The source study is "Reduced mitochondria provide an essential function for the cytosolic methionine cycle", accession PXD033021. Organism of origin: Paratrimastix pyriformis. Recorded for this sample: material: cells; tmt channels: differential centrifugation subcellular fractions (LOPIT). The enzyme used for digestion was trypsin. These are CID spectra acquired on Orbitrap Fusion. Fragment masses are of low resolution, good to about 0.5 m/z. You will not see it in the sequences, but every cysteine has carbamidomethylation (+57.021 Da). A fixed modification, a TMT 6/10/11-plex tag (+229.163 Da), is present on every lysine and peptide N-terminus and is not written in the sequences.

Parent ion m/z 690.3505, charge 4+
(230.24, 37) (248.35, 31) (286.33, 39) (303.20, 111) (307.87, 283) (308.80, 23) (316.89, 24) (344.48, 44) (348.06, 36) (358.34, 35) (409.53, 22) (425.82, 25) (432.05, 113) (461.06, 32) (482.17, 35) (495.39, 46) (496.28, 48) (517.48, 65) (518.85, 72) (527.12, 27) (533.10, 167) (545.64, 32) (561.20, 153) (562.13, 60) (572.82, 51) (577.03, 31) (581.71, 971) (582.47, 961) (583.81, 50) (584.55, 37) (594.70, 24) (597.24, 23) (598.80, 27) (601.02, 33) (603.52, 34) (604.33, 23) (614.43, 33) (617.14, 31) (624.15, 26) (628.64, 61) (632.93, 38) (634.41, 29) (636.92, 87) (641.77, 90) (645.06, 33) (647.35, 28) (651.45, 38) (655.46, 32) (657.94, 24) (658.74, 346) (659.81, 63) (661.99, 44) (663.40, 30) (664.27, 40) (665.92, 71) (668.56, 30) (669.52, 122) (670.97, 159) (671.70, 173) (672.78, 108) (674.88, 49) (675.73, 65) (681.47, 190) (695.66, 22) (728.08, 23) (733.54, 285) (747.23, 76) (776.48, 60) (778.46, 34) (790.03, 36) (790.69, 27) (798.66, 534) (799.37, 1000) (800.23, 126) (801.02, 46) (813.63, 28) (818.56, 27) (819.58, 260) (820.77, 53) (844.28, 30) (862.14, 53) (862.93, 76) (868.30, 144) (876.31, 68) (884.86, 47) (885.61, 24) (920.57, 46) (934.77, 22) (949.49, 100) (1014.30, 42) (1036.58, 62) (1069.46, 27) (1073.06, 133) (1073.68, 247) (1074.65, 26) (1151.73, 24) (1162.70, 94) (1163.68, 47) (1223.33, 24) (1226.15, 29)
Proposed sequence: RLDTFGAGDPEKHEADEEQR (confident, 99%)
Molecular formula: C111[13C]8H186N32[15N]2O41 | Theoretical neutral mass: 2757.3724 Da | Mass error: +0.2 ppm | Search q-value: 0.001 | Neutral mass: 2757.373 Da | Stretches of unproven order: R1-D3, T4-D9, P10-H13, A15-D16, Q19-R20
Labelled peaks: 303.20 y2, 307.87 b3++, 432.05 y3 or b5++, 533.10 y11+++, 561.20 y4, 562.13 y4 isotope, 581.71 b9++, 614.43 b3, 671.70 b14+++, 733.54 b16+++, 747.23 y6, 799.37 y11++, 819.58 b18+++, 876.31 y7, 1073.06 y17++, 1162.70 b9, 1163.68 b9 isotope